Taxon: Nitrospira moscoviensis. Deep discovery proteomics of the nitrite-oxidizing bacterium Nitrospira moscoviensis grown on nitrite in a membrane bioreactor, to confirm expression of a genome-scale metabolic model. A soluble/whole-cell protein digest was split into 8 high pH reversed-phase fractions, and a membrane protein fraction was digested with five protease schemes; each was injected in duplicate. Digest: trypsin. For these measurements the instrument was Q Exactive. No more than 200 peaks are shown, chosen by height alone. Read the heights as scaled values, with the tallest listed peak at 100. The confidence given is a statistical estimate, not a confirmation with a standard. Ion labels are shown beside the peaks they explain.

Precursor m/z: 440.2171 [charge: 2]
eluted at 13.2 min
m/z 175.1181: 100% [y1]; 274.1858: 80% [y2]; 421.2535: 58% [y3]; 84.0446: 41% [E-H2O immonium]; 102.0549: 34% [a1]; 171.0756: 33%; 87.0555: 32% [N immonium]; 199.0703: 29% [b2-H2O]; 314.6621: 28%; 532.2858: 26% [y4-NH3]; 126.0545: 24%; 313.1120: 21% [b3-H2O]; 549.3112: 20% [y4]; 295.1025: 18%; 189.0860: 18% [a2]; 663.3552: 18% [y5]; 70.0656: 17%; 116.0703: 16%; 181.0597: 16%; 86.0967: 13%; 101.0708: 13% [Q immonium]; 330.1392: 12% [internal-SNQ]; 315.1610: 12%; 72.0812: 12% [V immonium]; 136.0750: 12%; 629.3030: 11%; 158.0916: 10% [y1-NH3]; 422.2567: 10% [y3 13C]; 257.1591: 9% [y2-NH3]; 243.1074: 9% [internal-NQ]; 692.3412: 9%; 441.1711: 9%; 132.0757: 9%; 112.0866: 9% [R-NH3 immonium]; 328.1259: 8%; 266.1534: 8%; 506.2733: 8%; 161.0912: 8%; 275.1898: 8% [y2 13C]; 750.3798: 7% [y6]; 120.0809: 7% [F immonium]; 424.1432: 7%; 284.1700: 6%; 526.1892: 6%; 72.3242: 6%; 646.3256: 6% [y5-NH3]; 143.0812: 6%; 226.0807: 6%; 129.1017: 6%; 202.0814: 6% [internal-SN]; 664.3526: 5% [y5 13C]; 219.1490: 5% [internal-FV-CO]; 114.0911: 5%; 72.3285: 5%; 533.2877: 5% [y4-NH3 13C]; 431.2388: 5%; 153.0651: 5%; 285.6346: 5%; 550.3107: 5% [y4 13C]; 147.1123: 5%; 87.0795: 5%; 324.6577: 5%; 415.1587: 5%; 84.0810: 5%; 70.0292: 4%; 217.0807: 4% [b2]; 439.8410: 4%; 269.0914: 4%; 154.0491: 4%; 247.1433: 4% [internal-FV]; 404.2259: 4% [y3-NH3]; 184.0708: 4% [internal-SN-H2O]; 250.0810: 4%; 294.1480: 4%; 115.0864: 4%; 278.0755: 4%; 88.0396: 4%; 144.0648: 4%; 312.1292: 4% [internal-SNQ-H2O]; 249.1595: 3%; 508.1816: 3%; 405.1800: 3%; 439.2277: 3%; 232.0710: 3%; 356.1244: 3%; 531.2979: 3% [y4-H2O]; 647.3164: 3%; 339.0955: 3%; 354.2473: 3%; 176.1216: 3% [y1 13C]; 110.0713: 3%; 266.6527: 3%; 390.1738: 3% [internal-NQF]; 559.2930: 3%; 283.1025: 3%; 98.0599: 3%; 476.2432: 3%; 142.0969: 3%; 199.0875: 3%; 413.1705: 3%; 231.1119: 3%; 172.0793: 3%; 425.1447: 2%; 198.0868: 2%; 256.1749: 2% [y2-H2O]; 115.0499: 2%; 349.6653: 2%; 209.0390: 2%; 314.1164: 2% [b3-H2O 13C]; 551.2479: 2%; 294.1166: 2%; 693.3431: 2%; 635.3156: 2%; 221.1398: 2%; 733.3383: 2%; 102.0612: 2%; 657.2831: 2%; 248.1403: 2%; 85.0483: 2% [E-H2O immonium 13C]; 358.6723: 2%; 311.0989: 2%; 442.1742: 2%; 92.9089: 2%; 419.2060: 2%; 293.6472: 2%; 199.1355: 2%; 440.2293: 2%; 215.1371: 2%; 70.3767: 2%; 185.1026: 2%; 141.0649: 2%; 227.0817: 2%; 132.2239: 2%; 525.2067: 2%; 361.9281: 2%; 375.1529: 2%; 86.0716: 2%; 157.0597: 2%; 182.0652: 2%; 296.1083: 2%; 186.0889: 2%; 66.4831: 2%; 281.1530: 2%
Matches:
1. ESNQFVR [99%]
Elemental formula: C37H58N12O13; Precursor error: -5.7 ppm; Bond coverage: 6 of 6; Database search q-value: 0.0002; Protein: Putative Hydrolase, beta-lactamase-like (NITMOv2_3709, A0A0K2GGN3); Protein positions: 205-211; Protein's organism: Nitrospira moscoviensis; Measured neutral mass: 878.420 Da; Residues whose order the peaks leave open: none